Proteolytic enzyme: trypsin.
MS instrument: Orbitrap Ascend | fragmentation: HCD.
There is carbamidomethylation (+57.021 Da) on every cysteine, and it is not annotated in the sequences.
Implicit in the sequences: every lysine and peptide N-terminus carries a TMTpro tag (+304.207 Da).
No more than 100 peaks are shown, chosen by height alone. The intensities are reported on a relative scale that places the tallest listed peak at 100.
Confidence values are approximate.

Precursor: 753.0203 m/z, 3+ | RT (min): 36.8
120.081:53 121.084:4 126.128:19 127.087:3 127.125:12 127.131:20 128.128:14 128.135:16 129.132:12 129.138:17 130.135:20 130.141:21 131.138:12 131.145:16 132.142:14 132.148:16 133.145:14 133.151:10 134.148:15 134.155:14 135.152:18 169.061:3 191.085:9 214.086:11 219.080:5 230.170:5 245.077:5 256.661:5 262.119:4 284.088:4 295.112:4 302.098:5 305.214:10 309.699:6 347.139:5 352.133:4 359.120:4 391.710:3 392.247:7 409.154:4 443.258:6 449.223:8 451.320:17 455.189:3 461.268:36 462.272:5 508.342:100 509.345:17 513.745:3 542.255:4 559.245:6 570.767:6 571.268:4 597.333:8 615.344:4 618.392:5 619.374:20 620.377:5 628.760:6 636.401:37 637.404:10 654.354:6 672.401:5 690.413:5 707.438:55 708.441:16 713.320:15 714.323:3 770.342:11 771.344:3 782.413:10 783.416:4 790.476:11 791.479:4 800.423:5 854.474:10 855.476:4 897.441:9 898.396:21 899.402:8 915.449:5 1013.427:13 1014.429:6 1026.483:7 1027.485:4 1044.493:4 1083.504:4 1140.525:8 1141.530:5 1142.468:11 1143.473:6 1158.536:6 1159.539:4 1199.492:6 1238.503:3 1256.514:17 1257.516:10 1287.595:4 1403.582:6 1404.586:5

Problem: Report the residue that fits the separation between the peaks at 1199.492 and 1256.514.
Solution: The spacing comes out at 57.022. That corresponds to glycine (G), residue mass 57.021.

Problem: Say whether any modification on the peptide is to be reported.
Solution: Yes, specifically phosphorylation on S2 and oxidation on M12.

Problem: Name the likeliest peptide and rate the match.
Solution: SS(ph)PGGQDEGGFM(ox)AQGK, firm

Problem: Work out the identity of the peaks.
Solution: 120.081 -> Imm-F | 121.084 -> Imm-F iso1 | 126.128 -> reporter ion | 127.125 -> reporter ion | 127.131 -> reporter ion | 128.128 -> reporter ion | 128.135 -> reporter ion | 129.132 -> reporter ion | 129.138 -> reporter ion | 130.135 -> reporter ion | 130.141 -> reporter ion | 131.138 -> reporter ion | 131.145 -> reporter ion | 132.142 -> reporter ion | 132.148 -> reporter ion | 133.145 -> reporter ion | 133.151 -> reporter ion | 134.148 -> reporter ion | 134.155 -> reporter ion | 135.152 -> reporter ion | 191.085 -> internal M(ox)A-CO | 219.080 -> internal M(ox)A | 245.077 -> internal DE | 262.119 -> internal GGF | 284.088 -> internal DEG-H2O | 295.112 -> internal FM(ox) | 302.098 -> internal DEG | 305.214 -> intact tag | 347.139 -> internal M(ox)AQ | 352.133 -> internal GFM(ox) | 359.120 -> internal DEGG | 392.247 -> b(1) | 409.154 -> internal GGFM(ox) | 451.320 -> y(1) | 455.189 -> internal PGGQD | 461.268 -> b(2)-H3PO4 | 462.272 -> b(2)-H3PO4 iso1 | 508.342 -> y(2) | 509.345 -> y(2) iso1 | 559.245 -> b(2) | 615.344 -> b(4)-H3PO4 | 618.392 -> y(3)-H2O | 619.374 -> y(3)-NH3 | 620.377 -> y(3)-NH3 iso1 | 636.401 -> y(3) | 637.404 -> y(3) iso1 | 690.413 -> y(4)-NH3 | 707.438 -> y(4) | 708.441 -> y(4) iso1 | 713.320 -> b(4) | 714.323 -> b(4) iso1 | 770.342 -> b(5) | 771.344 -> b(5) iso1 | 790.476 -> y(5)-CH4SO | 791.479 -> y(5)-CH4SO iso1 | 800.423 -> b(6)-H3PO4 | 854.474 -> y(5) | 855.476 -> y(5) iso1 | 898.396 -> b(6) | 899.402 -> b(6) iso1 | 915.449 -> b(7)-H3PO4 | 1013.427 -> b(7) | 1014.429 -> b(7) iso1 | 1044.493 -> b(8)-H3PO4 | 1142.468 -> b(8) | 1143.473 -> b(8) iso1 | 1158.536 -> b(10)-H3PO4 | 1159.539 -> b(10)-H3PO4 iso1 | 1199.492 -> b(9) | 1238.503 -> b(10)-H2O | 1256.514 -> b(10) | 1257.516 -> b(10) iso1 | 1403.582 -> b(11) | 1404.586 -> b(11) iso1

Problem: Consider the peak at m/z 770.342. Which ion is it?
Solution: The peak at m/z 770.342 is b(5): the first 5 residues (SSPGG), charge 1+.

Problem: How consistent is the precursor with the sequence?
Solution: Referenced to the computed m/z of 753.0199, the error is +0.5 ppm.